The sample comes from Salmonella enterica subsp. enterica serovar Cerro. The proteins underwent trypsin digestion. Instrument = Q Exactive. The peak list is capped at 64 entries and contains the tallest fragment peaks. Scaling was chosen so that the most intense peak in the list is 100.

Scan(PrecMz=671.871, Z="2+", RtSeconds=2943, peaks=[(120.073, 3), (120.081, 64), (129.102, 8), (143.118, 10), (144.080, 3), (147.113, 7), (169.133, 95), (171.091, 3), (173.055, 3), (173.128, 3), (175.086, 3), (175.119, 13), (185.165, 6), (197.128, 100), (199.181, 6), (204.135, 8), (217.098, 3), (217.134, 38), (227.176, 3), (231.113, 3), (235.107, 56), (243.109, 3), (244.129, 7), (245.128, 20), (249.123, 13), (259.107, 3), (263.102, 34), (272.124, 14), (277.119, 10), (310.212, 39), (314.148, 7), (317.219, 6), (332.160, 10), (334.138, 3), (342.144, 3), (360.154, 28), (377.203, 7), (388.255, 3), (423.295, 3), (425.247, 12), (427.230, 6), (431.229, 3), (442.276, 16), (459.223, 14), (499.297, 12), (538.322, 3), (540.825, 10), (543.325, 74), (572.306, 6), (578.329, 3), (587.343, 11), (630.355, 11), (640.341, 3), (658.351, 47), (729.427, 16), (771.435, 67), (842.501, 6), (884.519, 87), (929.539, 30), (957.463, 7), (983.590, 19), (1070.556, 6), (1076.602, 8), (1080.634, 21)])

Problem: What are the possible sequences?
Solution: {"DFPVIIDTPLGR": "99%"}

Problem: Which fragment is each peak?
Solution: 120.081 [immonium F], 169.133 [int PV-CO], 175.119 [y1], 197.128 [int PV], 199.181 [int II-CO], 217.134 [int FP-CO], 227.176 [int II], 235.107 [a2], 245.128 [int FP], 263.102 [b2], 310.212 [int PVI], 332.160 [a3], 342.144 [b3-H2O], 360.154 [b3], 423.295 [int PVII], 425.247 [y4-NH3], 431.229 [a4], 442.276 [y4], 459.223 [b4], 538.322 [int PVIID], 540.825 [y10^2], 543.325 [y5], 572.306 [b5], 640.341 [y6-H2O], 658.351 [y6], 771.435 [y7], 884.519 [y8], 983.590 [y9], 1080.634 [y10]
Probably mixed in: GLPFSIVNQALGK (2+), giving 147.113 [y1], 204.135 [y2], 317.219 [y3], 388.255 [y4], 630.355 [y6], 729.427 [y7], 929.539 [y9], 1076.602 [y10]